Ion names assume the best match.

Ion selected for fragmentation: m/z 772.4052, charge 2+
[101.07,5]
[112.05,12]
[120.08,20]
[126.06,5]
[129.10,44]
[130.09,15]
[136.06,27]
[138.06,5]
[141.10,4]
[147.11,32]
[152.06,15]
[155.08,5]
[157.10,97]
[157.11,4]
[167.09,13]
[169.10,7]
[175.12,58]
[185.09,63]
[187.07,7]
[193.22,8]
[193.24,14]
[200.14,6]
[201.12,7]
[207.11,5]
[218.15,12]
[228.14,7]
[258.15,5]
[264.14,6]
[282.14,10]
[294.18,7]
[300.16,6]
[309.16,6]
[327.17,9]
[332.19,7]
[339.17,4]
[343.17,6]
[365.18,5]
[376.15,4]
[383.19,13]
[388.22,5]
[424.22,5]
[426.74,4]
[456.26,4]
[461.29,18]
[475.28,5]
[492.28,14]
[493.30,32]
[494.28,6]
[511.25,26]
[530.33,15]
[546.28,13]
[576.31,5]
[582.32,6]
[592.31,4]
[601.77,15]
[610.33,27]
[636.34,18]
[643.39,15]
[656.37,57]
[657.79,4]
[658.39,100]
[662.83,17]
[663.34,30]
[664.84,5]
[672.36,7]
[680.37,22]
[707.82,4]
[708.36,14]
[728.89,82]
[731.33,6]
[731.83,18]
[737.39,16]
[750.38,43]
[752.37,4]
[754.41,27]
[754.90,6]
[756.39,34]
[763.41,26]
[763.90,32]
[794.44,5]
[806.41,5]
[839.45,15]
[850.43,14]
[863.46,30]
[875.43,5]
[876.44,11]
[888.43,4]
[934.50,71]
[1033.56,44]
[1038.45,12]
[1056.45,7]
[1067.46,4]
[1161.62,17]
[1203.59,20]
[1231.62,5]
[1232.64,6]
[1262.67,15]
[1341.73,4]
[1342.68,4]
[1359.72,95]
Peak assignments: 147.11: y1; 461.29: y4; 576.31: y5; 663.34: y6; 750.38: y7; 863.46: y8; 934.50: y9; 1033.56: y10; 1161.62: y11; 1262.67: y12; 1359.72: y13; 680.37: y13^2; 728.89: y14^2; 185.09: b2; 282.14: b3; 383.19: b4; 511.25: b5; 610.33: b6; 794.44: b8; 129.10: y1-H2O; 130.09: y1-NH3; 1341.73: y13-H2O; 1342.68: y13-NH3; 264.14: b3-H2O; 365.18: b4-H2O; 592.31: b6-H2O; 157.10: a2; 582.32: a6; 763.41: prec-H2O^2; 763.90: prec-NH3^2; 200.14: internal QV-CO; 201.12: internal IS; 228.14: internal QV; 309.16: internal PTQ-H2O; 327.17: internal PTQ; 424.22: internal PPTQ; 101.07: imm(Q)
Top hit: SPPTQVAISSDSARK 98%
Share of listed intensity explained: 53%; Bond coverage: 12 of 14; From protein: Coiled-coil domain-containing protein 9B (CCDC9B, Q6ZUT6); Position in protein: 201-215; Stretches of unproven order: S12-R14

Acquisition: The biological material was derived from Homo sapiens. Sample conditions: material: cells; extract: HLA class I bound peptides (immunoprecipitation); fraction: SCX fraction 1. The experiment used HCD for fragmentation.